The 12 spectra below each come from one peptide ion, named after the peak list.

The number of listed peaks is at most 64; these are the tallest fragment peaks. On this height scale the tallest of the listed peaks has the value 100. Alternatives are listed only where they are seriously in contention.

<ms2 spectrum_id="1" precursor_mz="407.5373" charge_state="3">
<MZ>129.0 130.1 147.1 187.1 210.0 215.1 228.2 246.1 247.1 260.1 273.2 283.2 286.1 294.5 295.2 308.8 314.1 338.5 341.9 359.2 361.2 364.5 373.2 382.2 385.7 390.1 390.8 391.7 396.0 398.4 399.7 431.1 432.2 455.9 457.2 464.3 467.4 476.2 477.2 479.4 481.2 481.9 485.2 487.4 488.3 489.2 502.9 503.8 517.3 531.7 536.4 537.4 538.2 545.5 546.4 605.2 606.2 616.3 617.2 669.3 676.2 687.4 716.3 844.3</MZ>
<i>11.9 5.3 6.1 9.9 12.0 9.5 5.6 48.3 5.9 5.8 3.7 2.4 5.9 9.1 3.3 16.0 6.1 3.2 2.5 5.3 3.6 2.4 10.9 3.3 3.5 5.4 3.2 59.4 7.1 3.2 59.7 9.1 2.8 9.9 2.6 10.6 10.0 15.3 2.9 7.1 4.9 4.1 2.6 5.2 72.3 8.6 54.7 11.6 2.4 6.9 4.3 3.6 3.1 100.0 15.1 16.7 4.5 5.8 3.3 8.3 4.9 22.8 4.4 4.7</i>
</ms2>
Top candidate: MKVWAEDDVK (confidence 99%)
From protein: 60S ribosomal protein L18a (CHLRE_01g047750v5, A8HN50)
Location: 32-41
Order not fixed by the main ion series: none
Assignments: 129.0 [y1-H2O]; 147.1 [y1]; 228.2 [y2-H2O]; 246.1 [y2]; 260.1 [b2]; 308.8 [b5++]; 359.2 [b3]; 361.2 [y3]; 373.2 [b6++]; 431.1 [b7++]; 476.2 [y4]; 477.2 [y4 isotope]; 481.2 [y8++]; 488.3 [b8++]; 545.5 [y9++]; 605.2 [y5]; 606.2 [y5 isotope]; 616.3 [b5]; 676.2 [y6]

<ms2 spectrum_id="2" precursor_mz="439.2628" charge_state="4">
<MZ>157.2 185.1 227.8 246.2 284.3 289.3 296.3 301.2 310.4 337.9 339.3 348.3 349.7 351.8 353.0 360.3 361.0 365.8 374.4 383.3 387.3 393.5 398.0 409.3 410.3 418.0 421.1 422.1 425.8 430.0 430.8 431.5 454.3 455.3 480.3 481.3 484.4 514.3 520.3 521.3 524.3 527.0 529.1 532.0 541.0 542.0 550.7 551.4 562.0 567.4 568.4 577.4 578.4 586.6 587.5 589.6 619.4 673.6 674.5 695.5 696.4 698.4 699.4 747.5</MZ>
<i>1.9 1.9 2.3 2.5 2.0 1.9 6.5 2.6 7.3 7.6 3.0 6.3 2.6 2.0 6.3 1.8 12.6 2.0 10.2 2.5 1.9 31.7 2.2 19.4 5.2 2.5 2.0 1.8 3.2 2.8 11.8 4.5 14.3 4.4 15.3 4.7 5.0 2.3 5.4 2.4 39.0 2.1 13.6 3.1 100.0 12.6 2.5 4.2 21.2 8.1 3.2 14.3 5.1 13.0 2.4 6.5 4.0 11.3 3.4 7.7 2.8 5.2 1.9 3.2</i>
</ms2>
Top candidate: ALRLEDLRIPPAYVK (confidence 99%)
From protein: Ribulose bisphosphate carboxylase large chain (rbcL, P00877)
Location: 132-146
Order not fixed by the main ion series: R3-L4, L7-R8, V14-K15
Assignments: 246.2 [y2]; 361.0 [b9+++]; 393.5 [b10+++]; 409.3 [y3]; 410.3 [y3 isotope]; 454.3 [b4]; 455.3 [b4 isotope]; 480.3 [y4]; 481.3 [y4 isotope]; 484.4 [b8++]; 524.3 [y13+++]; 529.1 [y9++]; 541.0 [b9++]; 562.0 [y14+++]; 577.4 [y5]; 578.4 [y5 isotope]; 586.6 [y10++]; 673.6 [b12++]; 698.4 [b6]; 699.4 [b6 isotope]

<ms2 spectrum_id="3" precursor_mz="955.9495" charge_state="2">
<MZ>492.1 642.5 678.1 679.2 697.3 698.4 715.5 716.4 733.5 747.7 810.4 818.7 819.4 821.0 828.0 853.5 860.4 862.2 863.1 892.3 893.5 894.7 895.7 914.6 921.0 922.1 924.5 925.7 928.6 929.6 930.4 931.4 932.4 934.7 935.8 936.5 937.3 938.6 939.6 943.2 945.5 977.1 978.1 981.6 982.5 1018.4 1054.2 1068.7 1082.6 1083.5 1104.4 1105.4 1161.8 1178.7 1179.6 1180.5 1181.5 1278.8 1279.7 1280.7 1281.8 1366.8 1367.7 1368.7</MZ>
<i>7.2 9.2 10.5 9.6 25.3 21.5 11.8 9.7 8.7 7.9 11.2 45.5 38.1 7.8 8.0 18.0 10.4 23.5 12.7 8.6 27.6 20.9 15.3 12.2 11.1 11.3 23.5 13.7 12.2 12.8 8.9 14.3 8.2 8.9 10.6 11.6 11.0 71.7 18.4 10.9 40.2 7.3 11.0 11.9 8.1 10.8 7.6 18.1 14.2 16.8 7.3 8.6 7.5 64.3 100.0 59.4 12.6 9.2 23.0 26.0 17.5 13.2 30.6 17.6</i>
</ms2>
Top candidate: TSSPTASTPTSPTSSTSSAR (confidence 90%)
From protein: RNA helicase (CHLRE_01g021850v5, A0A2K3E636)
Location: 1923-1942
Order not fixed by the main ion series: T1-S2, P4-A6, P9-T10, P12-R20
Assignments: 715.5 [b8-H2O]; 733.5 [b8]; 818.7 [y17++]; 862.2 [y18++]; 893.5 [y9]; 931.4 [b10]; 932.4 [b10 isotope]; 1018.4 [b11]; 1161.8 [y12-NH3]; 1178.7 [y12]; 1279.7 [y13]; 1366.8 [y14]

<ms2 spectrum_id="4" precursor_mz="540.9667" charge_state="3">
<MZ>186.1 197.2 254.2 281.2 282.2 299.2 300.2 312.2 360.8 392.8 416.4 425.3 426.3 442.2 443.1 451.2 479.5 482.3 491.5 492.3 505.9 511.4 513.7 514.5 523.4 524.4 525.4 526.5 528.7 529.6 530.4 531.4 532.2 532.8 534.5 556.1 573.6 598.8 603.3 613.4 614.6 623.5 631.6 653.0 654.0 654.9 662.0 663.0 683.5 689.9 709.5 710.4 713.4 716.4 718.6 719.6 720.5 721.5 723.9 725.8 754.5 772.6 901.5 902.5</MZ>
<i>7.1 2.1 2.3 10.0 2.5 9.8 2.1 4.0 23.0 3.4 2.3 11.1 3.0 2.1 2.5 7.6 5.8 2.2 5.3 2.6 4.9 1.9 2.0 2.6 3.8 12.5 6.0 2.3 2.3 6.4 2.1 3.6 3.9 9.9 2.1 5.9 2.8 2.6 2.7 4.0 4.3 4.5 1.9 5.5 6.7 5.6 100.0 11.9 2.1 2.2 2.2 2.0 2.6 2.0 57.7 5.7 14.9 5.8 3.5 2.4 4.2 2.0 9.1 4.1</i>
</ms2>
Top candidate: GKLPDFNEPVVLHR (confidence 99%)
Order not fixed by the main ion series: G1-K2, D5-F6
Assignments: 186.1 [b2]; 281.2 [b3-H2O]; 299.2 [b3]; 312.2 [y2]; 360.8 [y6++]; 425.3 [y3]; 426.3 [y3 isotope]; 482.3 [y8++]; 524.4 [y4]; 613.4 [y10++]; 623.5 [y5]; 662.0 [y11++]; 718.6 [y12++]; 720.5 [y6]; 721.5 [y6 isotope]; 723.9 [b13++]; 772.6 [b7]; 901.5 [b8]; 902.5 [b8 isotope]

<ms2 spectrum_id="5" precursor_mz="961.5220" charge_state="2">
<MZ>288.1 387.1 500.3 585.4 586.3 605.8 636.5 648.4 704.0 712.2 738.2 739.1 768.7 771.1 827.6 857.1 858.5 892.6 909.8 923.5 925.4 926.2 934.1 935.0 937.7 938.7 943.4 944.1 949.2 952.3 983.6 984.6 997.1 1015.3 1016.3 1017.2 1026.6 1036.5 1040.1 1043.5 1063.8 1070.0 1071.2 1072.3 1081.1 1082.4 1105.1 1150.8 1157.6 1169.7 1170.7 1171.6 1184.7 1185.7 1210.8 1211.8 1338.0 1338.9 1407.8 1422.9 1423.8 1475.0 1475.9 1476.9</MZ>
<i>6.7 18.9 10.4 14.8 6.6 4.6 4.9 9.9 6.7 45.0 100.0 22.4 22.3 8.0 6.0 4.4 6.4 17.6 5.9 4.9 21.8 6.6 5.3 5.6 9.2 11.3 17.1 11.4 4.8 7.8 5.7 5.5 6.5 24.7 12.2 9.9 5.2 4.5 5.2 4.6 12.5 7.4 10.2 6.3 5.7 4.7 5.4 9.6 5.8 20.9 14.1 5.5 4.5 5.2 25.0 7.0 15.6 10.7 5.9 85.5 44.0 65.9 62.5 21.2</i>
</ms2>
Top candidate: TWVIPDPSAPQSALQALK (confidence 90%)
From protein: non-specific serine/threonine protein kinase (CHLRE_06g278254v5, A0A2K3DPC1)
Location: 221-238
Order not fixed by the main ion series: T1-W2, P5-D6, P7-S8, A9-P10, Q11-K18
Assignments: 288.1 [b2]; 387.1 [b3]; 500.3 [b4]; 605.8 [y12++]; 712.2 [y14++ or b6]; 768.7 [y15++]; 858.5 [y8]; 937.7 [y9-H2O]; 1026.6 [y10]; 1036.5 [a10]; 1210.8 [y12]; 1211.8 [y12 isotope]; 1422.9 [y14]; 1423.8 [y14 isotope]

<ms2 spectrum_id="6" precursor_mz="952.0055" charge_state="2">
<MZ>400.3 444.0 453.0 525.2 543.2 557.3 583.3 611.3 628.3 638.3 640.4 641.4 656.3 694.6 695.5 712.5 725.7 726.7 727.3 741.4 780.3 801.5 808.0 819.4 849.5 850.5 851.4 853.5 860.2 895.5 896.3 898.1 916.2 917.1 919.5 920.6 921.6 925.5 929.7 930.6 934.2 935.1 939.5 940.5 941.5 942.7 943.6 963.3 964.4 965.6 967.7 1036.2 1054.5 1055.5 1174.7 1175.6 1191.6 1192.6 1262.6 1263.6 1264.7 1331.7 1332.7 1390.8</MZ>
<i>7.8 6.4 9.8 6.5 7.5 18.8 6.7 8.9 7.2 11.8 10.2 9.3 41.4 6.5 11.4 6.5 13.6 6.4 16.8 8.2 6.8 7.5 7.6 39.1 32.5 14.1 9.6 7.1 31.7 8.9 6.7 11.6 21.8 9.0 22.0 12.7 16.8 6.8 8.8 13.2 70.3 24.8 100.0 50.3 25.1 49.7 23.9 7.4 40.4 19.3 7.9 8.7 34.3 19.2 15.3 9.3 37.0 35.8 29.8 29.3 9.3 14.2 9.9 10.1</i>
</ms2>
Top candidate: IASQLQAHDPTTGPLTPR (confidence 99%)
From protein: Uncharacterized protein (CHLRE_03g145867v5, A0A2K3DVD3)
Location: 335-352
Order not fixed by the main ion series: S3-Q4, P10-T11, P14-R18
Assignments: 400.3 [b4]; 583.3 [y5]; 640.4 [y6]; 641.4 [b6]; 712.5 [b7]; 741.4 [y7]; 849.5 [b8]; 850.5 [b8 isotope]; 860.2 [y16++]; 895.5 [y17++]; 939.5 [y9]; 940.5 [y9 isotope]; 942.7 [precursor-H2O++]; 964.4 [b9]; 965.6 [b9 isotope]; 1054.5 [y10]; 1055.5 [y10 isotope]; 1191.6 [y11]; 1262.6 [y12]; 1390.8 [y13]

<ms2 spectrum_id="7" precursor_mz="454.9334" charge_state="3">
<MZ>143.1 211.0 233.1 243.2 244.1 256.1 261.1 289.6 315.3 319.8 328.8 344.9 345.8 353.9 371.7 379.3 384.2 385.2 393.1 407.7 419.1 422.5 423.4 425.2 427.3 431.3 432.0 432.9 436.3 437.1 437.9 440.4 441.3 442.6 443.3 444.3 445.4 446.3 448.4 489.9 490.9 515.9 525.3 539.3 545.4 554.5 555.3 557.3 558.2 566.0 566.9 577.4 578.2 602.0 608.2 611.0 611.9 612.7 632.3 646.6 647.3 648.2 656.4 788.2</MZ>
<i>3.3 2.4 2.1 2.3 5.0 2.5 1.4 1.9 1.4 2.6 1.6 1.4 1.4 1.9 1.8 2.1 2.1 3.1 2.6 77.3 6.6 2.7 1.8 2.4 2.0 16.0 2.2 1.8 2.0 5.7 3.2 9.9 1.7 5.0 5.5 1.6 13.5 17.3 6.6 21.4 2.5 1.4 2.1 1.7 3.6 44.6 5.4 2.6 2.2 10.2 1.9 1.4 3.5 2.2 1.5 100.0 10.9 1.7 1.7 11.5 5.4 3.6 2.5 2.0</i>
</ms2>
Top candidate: AALEVHLAASKPR (confidence 99%)
From protein: Peptidase S59 domain-containing protein (CHLRE_02g086887v5, A0A2K3E0Z7)
Location: 1514-1526
Order not fixed by the main ion series: H6-R13
Assignments: 143.1 [b2]; 256.1 [b3]; 385.2 [b4]; 407.7 [y11+++]; 431.3 [y8-H2O++ or y12+++]; 440.4 [y8++]; 489.9 [y9++]; 554.5 [y10++]; 611.0 [y11++]; 646.6 [y12++]

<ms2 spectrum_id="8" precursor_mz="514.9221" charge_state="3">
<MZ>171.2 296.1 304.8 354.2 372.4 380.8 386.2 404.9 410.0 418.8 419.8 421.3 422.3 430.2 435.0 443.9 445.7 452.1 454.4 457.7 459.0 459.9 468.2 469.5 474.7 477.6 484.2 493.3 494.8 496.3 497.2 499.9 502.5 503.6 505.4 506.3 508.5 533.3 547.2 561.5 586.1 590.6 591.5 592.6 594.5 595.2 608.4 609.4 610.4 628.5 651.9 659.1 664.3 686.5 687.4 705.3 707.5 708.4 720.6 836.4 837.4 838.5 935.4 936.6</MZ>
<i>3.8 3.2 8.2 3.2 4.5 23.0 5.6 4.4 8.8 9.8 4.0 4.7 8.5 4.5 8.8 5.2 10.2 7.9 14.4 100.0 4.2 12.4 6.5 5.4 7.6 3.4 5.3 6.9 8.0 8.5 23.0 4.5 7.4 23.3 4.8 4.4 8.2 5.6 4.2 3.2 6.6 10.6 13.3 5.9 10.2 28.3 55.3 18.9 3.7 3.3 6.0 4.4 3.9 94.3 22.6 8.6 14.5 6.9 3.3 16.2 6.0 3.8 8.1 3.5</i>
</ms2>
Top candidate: GDDRFNMVWFKK (confidence 99%)
Order not fixed by the main ion series: R4-N6, F10-K12
Assignments: 304.8 [y4++]; 354.2 [y5++]; 410.0 [b7-H2O++]; 418.8 [b7++]; 422.3 [y3]; 457.7 [y10+++]; 496.3 [y11+++]; 561.5 [b9++]; 608.4 [y4]; 609.4 [y4 isotope]; 628.5 [y9++]; 705.3 [b6]; 707.5 [y5]; 708.4 [y5 isotope]; 836.4 [b7]; 837.4 [b7 isotope]; 935.4 [b8]; 936.6 [b8 isotope]

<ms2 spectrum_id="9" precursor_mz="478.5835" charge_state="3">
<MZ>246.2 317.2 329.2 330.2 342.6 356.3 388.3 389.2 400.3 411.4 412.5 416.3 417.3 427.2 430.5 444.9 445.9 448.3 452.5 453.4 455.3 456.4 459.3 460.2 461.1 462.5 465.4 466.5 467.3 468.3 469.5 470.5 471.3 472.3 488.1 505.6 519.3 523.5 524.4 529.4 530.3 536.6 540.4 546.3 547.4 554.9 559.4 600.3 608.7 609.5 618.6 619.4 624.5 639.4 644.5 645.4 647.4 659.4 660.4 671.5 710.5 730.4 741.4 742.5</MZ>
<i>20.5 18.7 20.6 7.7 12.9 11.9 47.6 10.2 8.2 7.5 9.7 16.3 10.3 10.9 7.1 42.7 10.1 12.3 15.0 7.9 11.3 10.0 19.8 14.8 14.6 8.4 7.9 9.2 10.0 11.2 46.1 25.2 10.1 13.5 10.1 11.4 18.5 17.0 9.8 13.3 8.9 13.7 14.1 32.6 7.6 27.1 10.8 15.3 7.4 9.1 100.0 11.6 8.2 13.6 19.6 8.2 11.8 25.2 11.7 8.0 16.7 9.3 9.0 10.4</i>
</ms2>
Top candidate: RQVC(cam)C(cam)ALSQIAK (confidence 99%)
Order not fixed by the main ion series: Q2-C5, Q9-I10
Assignments: 356.3 [a3]; 388.3 [b6++]; 444.9 [b7++]; 459.3 [y4]; 546.3 [y5]; 547.4 [y5 isotope]; 608.7 [b10++]; 639.4 [y11++]; 644.5 [b11++]; 659.4 [y6]; 660.4 [y6 isotope]; 730.4 [y7]

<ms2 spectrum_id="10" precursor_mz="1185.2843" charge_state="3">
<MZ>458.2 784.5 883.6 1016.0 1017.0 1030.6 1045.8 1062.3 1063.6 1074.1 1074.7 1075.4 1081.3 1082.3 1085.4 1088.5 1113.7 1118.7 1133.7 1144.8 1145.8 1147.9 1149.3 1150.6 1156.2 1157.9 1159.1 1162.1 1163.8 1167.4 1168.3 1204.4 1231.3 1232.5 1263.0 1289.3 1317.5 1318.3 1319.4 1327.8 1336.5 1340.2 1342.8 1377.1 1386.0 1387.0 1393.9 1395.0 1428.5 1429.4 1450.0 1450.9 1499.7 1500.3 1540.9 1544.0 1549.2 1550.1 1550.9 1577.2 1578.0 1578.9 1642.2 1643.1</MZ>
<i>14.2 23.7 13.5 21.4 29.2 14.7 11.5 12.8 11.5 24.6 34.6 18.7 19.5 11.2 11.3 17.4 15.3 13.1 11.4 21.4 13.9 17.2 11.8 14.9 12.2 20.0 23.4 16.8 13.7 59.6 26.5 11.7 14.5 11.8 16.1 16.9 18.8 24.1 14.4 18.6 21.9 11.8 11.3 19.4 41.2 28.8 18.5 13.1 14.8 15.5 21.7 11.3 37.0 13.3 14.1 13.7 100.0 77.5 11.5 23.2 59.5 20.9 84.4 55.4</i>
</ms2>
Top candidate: APAAGGRPQEVLQVTVTEVADASEFFVQVVGEPR (confidence 90%)
From protein: Uncharacterized protein (CHLRE_11g477850v5, A0A2K3D8G2)
Location: 792-825
Order not fixed by the main ion series: A1-L12, Q13-D21, S23-F25, P33-R34
Assignments: 458.2 [y4]; 784.5 [y7]; 883.6 [y8]; 1030.6 [y9]; 1045.8 [b21++]; 1081.3 [b22++]; 1204.4 [y22++]; 1263.0 [b25++]; 1336.5 [b26++]; 1386.0 [b27++]; 1393.9 [y12]; 1395.0 [y12 isotope]; 1450.0 [b28++]; 1499.7 [b29++]; 1549.2 [b30++]; 1577.2 [b31++]; 1642.2 [b32++]

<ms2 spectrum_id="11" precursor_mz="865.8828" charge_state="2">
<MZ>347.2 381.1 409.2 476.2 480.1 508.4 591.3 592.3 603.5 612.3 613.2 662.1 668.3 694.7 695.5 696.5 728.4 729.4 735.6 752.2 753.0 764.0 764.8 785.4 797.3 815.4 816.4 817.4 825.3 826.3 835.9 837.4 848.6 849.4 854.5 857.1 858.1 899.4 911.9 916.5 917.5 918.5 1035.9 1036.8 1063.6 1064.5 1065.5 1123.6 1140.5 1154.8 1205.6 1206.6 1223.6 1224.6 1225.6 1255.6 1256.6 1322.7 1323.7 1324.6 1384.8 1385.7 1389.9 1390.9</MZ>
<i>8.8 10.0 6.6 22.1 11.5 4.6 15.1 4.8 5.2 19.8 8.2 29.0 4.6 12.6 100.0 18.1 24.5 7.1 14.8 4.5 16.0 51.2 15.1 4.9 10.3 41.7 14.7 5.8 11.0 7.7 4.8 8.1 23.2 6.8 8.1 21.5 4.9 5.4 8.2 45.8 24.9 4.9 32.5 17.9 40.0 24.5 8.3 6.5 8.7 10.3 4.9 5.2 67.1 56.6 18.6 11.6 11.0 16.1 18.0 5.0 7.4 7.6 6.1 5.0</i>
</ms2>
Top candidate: GFGFVC(cam)FTSHDEATR (confidence 99%)
Order not fixed by the main ion series: A13-R15
Assignments: 347.2 [y3]; 409.2 [b4]; 476.2 [y4]; 508.4 [b5]; 591.3 [y5]; 592.3 [y5 isotope]; 603.5 [y10-H2O++]; 612.3 [y10++]; 662.1 [y11++]; 668.3 [b6]; 728.4 [y6]; 729.4 [y6 isotope]; 735.6 [y12++]; 764.0 [y13++]; 797.3 [b7-H2O or y7-H2O]; 815.4 [y7]; 816.4 [y7 isotope]; 837.4 [y14++]; 857.1 [precursor-H2O++]; 916.5 [y8]; 917.5 [y8 isotope]; 1063.6 [y9]; 1064.5 [y9 isotope]; 1140.5 [b10]; 1205.6 [y10-H2O]; 1206.6 [y10-NH3]; 1223.6 [y10]; 1224.6 [y10 isotope]; 1255.6 [b11]; 1256.6 [b11 isotope]; 1322.7 [y11]; 1384.8 [b12]; 1385.7 [b12 isotope]

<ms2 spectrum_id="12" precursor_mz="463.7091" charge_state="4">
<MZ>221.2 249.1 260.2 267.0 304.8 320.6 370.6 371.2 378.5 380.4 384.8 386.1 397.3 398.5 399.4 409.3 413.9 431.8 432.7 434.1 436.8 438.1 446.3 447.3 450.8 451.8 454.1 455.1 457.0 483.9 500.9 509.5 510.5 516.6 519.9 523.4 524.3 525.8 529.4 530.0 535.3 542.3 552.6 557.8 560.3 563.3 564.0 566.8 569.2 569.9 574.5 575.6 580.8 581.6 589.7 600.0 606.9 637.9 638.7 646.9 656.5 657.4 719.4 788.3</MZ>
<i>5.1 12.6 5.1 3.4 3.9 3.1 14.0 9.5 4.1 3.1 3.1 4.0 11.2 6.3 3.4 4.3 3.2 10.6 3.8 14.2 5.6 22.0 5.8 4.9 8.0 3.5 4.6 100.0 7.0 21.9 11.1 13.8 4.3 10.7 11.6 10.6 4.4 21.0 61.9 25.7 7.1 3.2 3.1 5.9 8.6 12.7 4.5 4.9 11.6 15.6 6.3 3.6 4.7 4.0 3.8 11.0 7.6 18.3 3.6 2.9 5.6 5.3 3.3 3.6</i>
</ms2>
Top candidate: EHHHIC(cam)FGC(cam)NYHLK (confidence 99%)
From protein: CoA carboxyltransferase N-terminal domain-containing protein (CHLRE_12g484000v5, A0A2K3D1L8)
Location: 86-99
Order not fixed by the main ion series: E1-H2, H4-I5, G8-N10, L13-K14
Assignments: 249.1 [b2-H2O]; 260.2 [y2]; 267.0 [b2]; 397.3 [y3]; 431.8 [b10+++]; 446.3 [y7++]; 483.9 [y11+++]; 500.9 [b8-H2O++]; 519.9 [y8++]; 529.4 [y12+++]; 560.3 [y4]; 600.0 [y9++]; 637.9 [b10-H2O++]

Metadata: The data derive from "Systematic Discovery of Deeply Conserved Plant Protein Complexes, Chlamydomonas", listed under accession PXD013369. The sample material stems from Chlamydomonas reinhardtii. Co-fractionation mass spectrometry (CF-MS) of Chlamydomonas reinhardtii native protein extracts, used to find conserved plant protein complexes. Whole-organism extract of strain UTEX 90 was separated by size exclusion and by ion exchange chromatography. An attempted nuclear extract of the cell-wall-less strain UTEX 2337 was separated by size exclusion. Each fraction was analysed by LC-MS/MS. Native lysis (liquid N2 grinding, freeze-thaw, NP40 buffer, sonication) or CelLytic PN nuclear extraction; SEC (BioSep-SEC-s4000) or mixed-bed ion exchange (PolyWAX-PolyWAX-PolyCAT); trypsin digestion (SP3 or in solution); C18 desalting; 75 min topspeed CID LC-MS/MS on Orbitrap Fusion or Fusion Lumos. Proteolytic enzyme: trypsin. Fragment tolerance: 0.5 m/z.